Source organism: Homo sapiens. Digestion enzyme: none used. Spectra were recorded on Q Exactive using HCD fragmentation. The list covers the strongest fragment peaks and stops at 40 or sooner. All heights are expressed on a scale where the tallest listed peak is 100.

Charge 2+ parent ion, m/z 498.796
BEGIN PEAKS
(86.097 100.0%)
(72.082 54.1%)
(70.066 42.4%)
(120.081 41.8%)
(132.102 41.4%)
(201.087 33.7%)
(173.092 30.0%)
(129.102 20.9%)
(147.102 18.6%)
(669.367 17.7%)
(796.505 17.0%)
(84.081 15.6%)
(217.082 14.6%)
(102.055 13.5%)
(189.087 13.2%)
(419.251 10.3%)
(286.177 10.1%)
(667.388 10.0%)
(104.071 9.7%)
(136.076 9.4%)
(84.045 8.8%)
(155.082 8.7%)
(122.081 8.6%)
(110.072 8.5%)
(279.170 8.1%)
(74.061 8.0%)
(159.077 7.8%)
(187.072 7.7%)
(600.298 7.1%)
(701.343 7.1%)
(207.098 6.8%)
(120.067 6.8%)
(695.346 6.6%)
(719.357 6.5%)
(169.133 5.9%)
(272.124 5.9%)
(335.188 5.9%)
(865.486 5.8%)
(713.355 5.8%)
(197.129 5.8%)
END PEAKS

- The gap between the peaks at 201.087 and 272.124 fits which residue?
  The residue mass of alanine (A) is 71.037, which matches the gap of 71.037.

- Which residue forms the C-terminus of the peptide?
  It is leucine or isoleucine (L/I).

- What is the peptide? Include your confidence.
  {"AEALRQPVL": "98%"}

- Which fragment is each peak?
  86.097 -> immonium L/I, 72.082 -> immonium V, 70.066 -> immonium P, 132.102 -> y1, 201.087 -> b2, 173.092 -> a2, 669.367 -> b6, 796.505 -> y7, 102.055 -> immonium E, 84.045 -> immonium E-H2O, 169.133 -> int(PV-CO), 272.124 -> b3, 335.188 -> b6++, 865.486 -> b8, 197.129 -> int(PV)

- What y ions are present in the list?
  y1 and y7.

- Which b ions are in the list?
  b2, b3, b6 and b8.

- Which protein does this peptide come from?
  Unhealthy ribosome biogenesis protein 2 homolog (URB2, Q14146), residues 482 to 490.

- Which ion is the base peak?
  The signal at m/z 86.097 is annotated immonium L/I: the immonium ion of leucine or isoleucine.